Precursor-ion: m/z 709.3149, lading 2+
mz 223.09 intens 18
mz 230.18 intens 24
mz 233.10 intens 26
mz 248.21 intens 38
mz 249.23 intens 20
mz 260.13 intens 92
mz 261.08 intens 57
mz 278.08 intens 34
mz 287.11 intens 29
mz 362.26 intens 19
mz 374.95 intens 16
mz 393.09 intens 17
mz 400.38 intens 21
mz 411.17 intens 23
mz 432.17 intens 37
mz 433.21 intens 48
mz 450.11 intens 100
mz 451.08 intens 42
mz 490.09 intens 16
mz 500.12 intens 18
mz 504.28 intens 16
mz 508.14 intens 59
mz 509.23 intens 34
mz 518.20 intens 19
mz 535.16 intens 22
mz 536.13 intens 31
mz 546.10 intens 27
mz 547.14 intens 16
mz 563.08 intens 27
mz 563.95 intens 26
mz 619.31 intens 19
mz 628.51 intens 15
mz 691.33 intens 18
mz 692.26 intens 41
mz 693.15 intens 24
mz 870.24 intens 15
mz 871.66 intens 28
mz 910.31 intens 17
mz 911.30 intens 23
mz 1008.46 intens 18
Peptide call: YSC[+57.0215]HSFQPYTK
Probability: 99%
PTMs: carbamidomethylation on C3
Elemental formula: C64H88N16O19S
Error: +1.4 ppm
Explained intensity: 21%
Bond coverage: 3 of 10
Source protein: Uncharacterized N-acetyltransferase YitH (yitH, O06743)
Location: 127-137
Taxon: Bacillus subtilis
Order taken from the database: Y1-H4, S5-Q7, P8-Y9, T10-K11
Peak assignments:
mz 223.09 intens 18 a2
mz 230.18 intens 24 y2-H2O
mz 233.10 intens 26 b2-H2O
mz 248.21 intens 38 y2
mz 249.23 intens 20 none
mz 260.13 intens 92 none
mz 261.08 intens 57 none
mz 278.08 intens 34 none
mz 287.11 intens 29 none
mz 362.26 intens 19 none
mz 374.95 intens 16 none
mz 393.09 intens 17 b3-H2O
mz 400.38 intens 21 none
mz 411.17 intens 23 b3 or y3
mz 432.17 intens 37 none
mz 433.21 intens 48 none
mz 450.11 intens 100 none
mz 451.08 intens 42 none
mz 490.09 intens 16 none
mz 500.12 intens 18 none
mz 504.28 intens 16 y8++ or b8++
mz 508.14 intens 59 y4
mz 509.23 intens 34 none
mz 518.20 intens 19 none
mz 535.16 intens 22 none
mz 536.13 intens 31 none
mz 546.10 intens 27 none
mz 547.14 intens 16 none
mz 563.08 intens 27 none
mz 563.95 intens 26 none
mz 619.31 intens 19 none
mz 628.51 intens 15 none
mz 691.33 intens 18 none
mz 692.26 intens 41 none
mz 693.15 intens 24 none
mz 870.24 intens 15 y7
mz 871.66 intens 28 none
mz 910.31 intens 17 b7
mz 911.30 intens 23 none
mz 1008.46 intens 18 none

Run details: Organism of origin: Bacillus subtilis subsp. subtilis NCIB 3610 = ATCC 6051 = DSM 10. Recorded for this sample: strain: NCIB 3610; material: pellicle biofilm cells; time: 32 h. Proteolytic enzyme: trypsin. Precursors were fragmented using HCD. Fragment m/z values are accurate only to about 0.5.